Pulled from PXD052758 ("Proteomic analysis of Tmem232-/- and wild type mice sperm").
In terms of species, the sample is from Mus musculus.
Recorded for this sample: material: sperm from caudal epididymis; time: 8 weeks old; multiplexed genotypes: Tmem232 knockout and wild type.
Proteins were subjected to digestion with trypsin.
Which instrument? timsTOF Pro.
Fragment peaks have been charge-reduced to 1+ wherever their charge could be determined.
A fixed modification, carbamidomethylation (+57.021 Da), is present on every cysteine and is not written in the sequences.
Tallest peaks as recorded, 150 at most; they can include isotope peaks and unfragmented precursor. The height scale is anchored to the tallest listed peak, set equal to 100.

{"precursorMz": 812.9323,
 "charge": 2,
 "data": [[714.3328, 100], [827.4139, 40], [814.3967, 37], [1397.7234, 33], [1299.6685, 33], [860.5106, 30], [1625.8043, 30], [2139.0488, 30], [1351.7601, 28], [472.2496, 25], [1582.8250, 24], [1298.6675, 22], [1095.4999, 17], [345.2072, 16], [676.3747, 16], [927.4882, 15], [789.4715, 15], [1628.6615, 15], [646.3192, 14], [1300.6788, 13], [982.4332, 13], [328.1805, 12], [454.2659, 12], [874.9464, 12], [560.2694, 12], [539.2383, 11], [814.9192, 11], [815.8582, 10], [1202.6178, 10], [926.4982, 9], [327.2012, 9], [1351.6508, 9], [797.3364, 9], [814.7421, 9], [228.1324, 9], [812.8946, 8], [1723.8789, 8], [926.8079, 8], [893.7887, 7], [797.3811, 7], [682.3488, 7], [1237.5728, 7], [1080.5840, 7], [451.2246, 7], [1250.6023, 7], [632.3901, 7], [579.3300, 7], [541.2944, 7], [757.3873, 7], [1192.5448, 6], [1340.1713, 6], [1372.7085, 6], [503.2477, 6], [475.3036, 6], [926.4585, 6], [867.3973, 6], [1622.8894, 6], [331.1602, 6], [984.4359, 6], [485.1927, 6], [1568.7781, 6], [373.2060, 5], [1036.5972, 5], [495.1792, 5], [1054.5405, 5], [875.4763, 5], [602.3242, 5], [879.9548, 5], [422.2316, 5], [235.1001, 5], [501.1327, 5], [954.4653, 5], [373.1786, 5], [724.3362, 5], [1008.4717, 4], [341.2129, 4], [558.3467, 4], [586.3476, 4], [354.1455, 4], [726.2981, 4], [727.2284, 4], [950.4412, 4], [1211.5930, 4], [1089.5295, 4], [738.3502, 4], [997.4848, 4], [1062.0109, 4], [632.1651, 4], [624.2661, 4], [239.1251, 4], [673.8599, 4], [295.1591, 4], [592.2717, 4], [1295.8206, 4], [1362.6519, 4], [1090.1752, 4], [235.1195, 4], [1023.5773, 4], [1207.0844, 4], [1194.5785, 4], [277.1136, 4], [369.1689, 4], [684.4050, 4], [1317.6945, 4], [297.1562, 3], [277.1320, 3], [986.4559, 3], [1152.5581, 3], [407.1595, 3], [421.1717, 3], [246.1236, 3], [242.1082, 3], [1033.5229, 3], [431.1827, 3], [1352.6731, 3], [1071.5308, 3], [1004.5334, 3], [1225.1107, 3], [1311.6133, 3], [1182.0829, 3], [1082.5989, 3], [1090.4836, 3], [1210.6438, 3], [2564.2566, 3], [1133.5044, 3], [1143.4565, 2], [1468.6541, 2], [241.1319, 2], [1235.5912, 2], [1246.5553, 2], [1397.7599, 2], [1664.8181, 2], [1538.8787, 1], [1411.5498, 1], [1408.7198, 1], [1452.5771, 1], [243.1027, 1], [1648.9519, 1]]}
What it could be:
1. VQVPFQVLPGQCPR | 99%
Precursor error: -3.4 ppm; Explained intensity: 28%; Cleavages seen: 7 of 13; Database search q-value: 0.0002; Organism: Mus musculus
Fragment matches:
* 228.1324 = b2
* 327.2012 = b3
* 472.2496 = internal QVPF
* 560.2694 = y4
* 682.3488 = b6-NH3
* 714.3328 = y6
* 827.4139 = y7
* 926.4982 = y8
* 1054.5405 = y9
* 1298.6675 = y11
* 1299.6685 = y11 13C
* 1300.6788 = y11 13C2
* 1397.7234 = y12